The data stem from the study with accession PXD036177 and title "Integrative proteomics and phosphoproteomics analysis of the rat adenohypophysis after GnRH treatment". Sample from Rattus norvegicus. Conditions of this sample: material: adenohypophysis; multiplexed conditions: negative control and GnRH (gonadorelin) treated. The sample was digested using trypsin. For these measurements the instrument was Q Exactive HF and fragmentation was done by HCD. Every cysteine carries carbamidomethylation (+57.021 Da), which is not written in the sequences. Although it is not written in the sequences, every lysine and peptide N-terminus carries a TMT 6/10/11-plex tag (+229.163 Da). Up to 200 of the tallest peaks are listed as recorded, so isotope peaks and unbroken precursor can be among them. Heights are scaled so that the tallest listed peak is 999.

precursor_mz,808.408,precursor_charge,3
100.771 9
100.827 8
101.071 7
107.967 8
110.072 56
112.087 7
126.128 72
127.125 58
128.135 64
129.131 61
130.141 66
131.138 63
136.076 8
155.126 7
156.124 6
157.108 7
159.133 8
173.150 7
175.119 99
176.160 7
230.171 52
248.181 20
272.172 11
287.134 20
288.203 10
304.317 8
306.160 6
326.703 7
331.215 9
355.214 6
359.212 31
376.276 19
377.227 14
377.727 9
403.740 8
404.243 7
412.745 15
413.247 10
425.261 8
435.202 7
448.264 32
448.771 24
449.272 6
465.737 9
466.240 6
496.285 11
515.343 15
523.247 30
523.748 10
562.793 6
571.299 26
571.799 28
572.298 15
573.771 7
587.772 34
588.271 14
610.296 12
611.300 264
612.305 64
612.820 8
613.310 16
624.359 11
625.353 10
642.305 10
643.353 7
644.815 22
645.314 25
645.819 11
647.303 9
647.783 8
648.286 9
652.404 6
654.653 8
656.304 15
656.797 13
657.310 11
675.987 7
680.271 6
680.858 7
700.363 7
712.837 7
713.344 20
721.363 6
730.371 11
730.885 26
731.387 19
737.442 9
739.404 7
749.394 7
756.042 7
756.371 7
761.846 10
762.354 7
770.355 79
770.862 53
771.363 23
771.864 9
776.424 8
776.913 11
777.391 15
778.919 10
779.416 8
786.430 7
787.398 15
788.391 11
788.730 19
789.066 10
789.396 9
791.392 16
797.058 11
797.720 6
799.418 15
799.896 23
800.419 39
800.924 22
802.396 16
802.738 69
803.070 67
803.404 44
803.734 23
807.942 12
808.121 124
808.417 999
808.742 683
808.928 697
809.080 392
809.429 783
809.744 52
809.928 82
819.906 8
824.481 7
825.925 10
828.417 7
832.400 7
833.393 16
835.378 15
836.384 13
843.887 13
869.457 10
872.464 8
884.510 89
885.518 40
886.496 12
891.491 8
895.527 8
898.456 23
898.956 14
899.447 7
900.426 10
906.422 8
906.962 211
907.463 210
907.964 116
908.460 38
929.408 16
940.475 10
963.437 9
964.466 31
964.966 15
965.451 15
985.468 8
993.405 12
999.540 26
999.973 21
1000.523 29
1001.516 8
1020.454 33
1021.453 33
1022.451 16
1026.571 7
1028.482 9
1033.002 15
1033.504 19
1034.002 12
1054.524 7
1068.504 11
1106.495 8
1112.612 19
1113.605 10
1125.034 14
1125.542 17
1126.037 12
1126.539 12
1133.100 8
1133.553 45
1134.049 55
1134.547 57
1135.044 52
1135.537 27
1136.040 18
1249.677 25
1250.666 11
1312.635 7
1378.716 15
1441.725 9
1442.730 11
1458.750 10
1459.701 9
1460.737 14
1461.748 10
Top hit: EHDYRDEHLDFIQAHLR
Estimated confidence: near certain
Modifications: only the fixed ones
Chemical formula: C104[13C]4H160N31[15N]O32
Monoisotopic mass: 2422.1981 Da
Backbone bonds with an ion: 14 of 16
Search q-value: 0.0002
Measured neutral mass: 2422.202 Da
Matched peaks:
* 101.071 = immonium Q
* 110.072 = immonium H
* 112.087 = immonium R-NH3
* 126.128 = tag reporter
* 127.125 = tag reporter
* 128.135 = tag reporter
* 129.131 = tag reporter
* 130.141 = tag reporter
* 131.138 = tag reporter
* 136.076 = immonium Y
* 157.108 = y1-H2O
* 175.119 = y1
* 230.171 = intact tag
* 288.203 = y2
* 331.215 = a1
* 359.212 = b1
* 425.261 = y3
* 435.202 = int(DYR)
* 465.737 = b5++
* 466.240 = b5++ 13C
* 523.247 = b6++
* 523.748 = b6++ 13C
* 587.772 = b7++
* 588.271 = b7++ 13C
* 611.300 = b3
* 612.305 = b3 13C
* 613.310 = b3 13C2
* 624.359 = y5
* 625.353 = y10++
* 647.303 = b8-H2O++
* 647.783 = b8-NH3++
* 648.286 = b8-NH3++ 13C
* 656.304 = b8++
* 680.858 = y11-H2O++
* 712.837 = b9++
* 737.442 = y6
* 761.846 = b10-NH3++
* 762.354 = b10-NH3++ 13C
* 770.355 = b10++
* 770.862 = b10++ 13C
* 771.363 = b10++ 13C2
* 771.864 = b10++ 13C3
* 802.396 = parent-H2O+++
* 802.738 = parent-NH3+++
* 803.070 = parent-NH3+++ 13C
* 803.404 = parent-NH3+++ 13C2
* 803.734 = parent-NH3+++ 13C3
* 835.378 = b11-NH3++
* 843.887 = b11++
* 884.510 = y7
* 885.518 = y7 13C
* 898.456 = y14-NH3++
* 898.956 = y14-NH3++ 13C
* 900.426 = b12++
* 906.962 = y14++
* 907.463 = y14++ 13C
* 907.964 = y14++ 13C2
* 908.460 = y14++ 13C3
* 964.466 = b13++
* 964.966 = b13++ 13C
* 999.540 = y8
* 999.973 = b14++
* 1028.482 = b6-NH3
* 1033.002 = y16++
* 1033.504 = y16++ 13C
* 1034.002 = y16++ 13C2
* 1068.504 = b15++
* 1112.612 = y9
* 1125.034 = b16++
* 1125.542 = b16++ 13C
* 1126.037 = b16++ 13C2
* 1126.539 = b16++ 13C3
* 1249.677 = y10
* 1378.716 = y11